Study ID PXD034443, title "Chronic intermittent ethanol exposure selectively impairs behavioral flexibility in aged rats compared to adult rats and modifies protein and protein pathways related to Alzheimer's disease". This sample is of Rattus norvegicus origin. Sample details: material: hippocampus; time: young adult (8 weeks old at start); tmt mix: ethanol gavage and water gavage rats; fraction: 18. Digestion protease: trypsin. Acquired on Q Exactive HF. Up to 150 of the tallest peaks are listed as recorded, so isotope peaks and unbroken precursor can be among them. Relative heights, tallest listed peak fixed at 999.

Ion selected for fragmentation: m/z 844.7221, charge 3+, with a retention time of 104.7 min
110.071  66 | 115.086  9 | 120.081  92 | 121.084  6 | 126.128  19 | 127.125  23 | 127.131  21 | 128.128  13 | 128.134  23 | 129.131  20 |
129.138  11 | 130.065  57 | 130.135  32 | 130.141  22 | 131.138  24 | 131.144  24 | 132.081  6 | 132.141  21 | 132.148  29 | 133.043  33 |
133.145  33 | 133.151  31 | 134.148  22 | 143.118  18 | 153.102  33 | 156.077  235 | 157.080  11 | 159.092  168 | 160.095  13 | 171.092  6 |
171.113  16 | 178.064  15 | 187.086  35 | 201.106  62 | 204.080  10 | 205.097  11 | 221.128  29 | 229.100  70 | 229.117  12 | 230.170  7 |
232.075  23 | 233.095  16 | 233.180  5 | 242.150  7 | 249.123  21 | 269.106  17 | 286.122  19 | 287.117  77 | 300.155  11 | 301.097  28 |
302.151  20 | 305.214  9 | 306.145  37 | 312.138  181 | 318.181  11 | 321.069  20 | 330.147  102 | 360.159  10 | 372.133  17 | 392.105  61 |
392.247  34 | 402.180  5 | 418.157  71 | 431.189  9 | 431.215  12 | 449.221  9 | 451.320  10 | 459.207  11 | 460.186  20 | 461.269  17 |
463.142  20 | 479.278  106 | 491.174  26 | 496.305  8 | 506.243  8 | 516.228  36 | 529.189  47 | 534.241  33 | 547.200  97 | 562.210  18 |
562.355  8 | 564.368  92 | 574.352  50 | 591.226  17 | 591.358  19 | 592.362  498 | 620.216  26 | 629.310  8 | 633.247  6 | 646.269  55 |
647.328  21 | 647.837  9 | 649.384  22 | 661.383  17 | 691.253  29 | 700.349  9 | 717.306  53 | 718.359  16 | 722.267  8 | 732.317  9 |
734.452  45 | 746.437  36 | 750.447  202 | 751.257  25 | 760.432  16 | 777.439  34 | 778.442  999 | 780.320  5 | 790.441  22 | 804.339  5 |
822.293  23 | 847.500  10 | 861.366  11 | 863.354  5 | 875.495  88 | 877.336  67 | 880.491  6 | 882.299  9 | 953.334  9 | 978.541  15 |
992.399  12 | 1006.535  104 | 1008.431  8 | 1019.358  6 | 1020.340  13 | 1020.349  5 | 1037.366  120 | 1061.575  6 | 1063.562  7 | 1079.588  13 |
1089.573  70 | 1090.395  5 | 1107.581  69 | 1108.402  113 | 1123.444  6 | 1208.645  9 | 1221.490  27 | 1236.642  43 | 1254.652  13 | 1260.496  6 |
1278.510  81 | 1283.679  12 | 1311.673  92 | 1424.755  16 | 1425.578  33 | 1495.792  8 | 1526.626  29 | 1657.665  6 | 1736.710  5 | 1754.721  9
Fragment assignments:
- 110.07: imm. H
- 120.08: imm. F
- 121.08: imm. F 13C
- 126.13: tag reporter
- 127.13: tag reporter
- 127.13: tag reporter
- 128.13: tag reporter
- 128.13: tag reporter
- 129.13: tag reporter
- 129.14: tag reporter
- 130.14: tag reporter
- 130.14: tag reporter
- 131.14: tag reporter
- 131.14: tag reporter
- 132.14: tag reporter
- 132.15: tag reporter
- 133.04: imm. C(cam)
- 133.15: tag reporter
- 133.15: tag reporter
- 134.15: tag reporter
- 143.12: internal-GL-CO
- 156.08: y1
- 157.08: y1 13C
- 159.09: imm. W
- 160.10: imm. W 13C
- 171.11: internal-GL
- 201.11: internal-PM-CO
- 204.08: internal-AC[Carbamidomethyl]-CO
- 205.10: internal-FG
- 221.13: internal-TF-CO
- 229.10: internal-PM
- 229.12: internal-VE
- 232.08: internal-AC[Carbamidomethyl]
- 233.10: internal-MT
- 242.15: internal-GLA
- 249.12: internal-TF
- 269.11: y2-H2O
- 287.12: y2
- 300.16: internal-AVE
- 305.21: tag ion
- 306.15: internal-TFG
- 312.14: internal-PMT-H2O
- 318.18: internal-FGL
- 321.07: internal-C[Carbamidomethyl]C[Carbamidomethyl]
- 330.15: internal-PMT
- 360.16: internal-VEM
- 392.11: internal-AC[Carbamidomethyl]C[Carbamidomethyl]
- 392.25: b1
- 402.18: internal-GLAC[Carbamidomethyl]
- 418.16: y3
- 460.19: internal-C[Carbamidomethyl]AVE
- 461.27: b2-H2O
- 463.14: internal-AC[Carbamidomethyl]C[Carbamidomethyl]A
- 479.28: b2
- 491.17: internal-C[Carbamidomethyl]C[Carbamidomethyl]AV
- 516.23: internal-WPMT
- 529.19: y4-H2O
- 534.24: internal-PMTFG
- 547.20: y4
- 564.37: a3
- 574.35: b3-H2O
- 592.36: b3
- 646.27: y5
- 717.31: y6
- 750.45: a4
- 760.43: b4-H2O
- 778.44: b4
- 847.50: a5
- 875.50: b5
- 877.34: y7
- 978.54: a6
- 1006.54: b6
- 1019.36: y8-H2O
- 1037.37: y8
- 1079.59: a7
- 1089.57: b7-H2O
- 1090.40: y9-H2O
- 1107.58: b7
- 1108.40: y9
- 1221.49: y10
- 1236.64: b8-H2O
- 1254.65: b8
- 1260.50: y11-H2O
- 1278.51: y11
- 1283.68: a9
- 1311.67: b9
- 1424.76: b10
- 1425.58: y12
- 1495.79: b11
- 1526.63: y13
- 1657.67: y14
- 1736.71: y15-H2O
- 1754.72: y15
Suggested sequence: [TMTpro]-SSLWPMTFGLAC[Carbamidomethyl]C[Carbamidomethyl]AVEMMH
Reliability: firm
Mods: a TMTpro tag on the N-terminus, carbamidomethylation on C12 and carbamidomethylation on C13
Molecular formula: C104[13C]7H171N25[15N]2O30S5
Theoretical neutral mass: 2531.1464 Da
Precursor error: -0.8 ppm
Intensity explained: 86%
Bonds covered: 18 of 18
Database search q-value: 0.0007
Protein: NADH dehydrogenase [ubiquinone] iron-sulfur protein 7, mitochondrial (Ndufs7, F7ELE5)
Protein positions: 135-153
Taxon: Rattus norvegicus
Termini: one end was not made by the enzyme
Residues the ladder does not order: none